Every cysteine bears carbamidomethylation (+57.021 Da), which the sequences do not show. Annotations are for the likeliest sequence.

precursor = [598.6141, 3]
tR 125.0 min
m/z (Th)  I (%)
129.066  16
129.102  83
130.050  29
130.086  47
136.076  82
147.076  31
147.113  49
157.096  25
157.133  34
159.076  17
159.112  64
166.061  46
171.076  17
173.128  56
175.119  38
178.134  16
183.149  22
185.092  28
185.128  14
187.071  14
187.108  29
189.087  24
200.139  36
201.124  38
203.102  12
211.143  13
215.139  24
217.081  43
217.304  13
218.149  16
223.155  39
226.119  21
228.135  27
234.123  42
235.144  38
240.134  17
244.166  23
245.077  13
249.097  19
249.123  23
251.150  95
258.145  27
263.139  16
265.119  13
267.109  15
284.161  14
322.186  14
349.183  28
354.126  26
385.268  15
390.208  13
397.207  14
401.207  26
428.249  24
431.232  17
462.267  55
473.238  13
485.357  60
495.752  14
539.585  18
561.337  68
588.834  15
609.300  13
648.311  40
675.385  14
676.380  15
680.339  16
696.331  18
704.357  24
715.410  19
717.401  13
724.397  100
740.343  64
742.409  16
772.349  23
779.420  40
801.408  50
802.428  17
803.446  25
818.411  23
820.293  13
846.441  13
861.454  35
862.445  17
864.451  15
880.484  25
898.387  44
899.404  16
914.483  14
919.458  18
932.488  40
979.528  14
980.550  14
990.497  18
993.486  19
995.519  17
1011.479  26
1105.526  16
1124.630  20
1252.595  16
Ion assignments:
mz,ion
175.12,y1
349.18,y3
462.27,y4
561.34,y5
724.40,y6
861.45,y7
431.23,y7(2+)
990.50,y8
495.75,y8(2+)
1105.53,y9
1252.60,y10
772.35,y13(2+)
251.15,b2
740.34,y13-64(2+)
223.16,a2
136.08,Imm-Y
Match: LHSGM(ox)FDEHYVLSSR
Certainty: 99%
Chemical formula: C78H116N22O25S | Theoretical neutral mass: 1792.8203 Da | Precursor error: +0.1 ppm | Organism: Danio rerio

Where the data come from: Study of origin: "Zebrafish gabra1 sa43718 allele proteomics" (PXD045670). This sample is of Danio rerio origin. Proteomics of whole brain homogenates from zebrafish larvae carrying the gabra1 sa43718 nonsense allele compared with wildtype siblings. Pools of nine brains per genotype with two biological replicates were analysed to find proteins with abnormal expression after loss of gabra1 function. Conditions of this sample: material: whole brain homogenate. Cleavage enzyme: trypsin. Mass spectrometer: Q Exactive.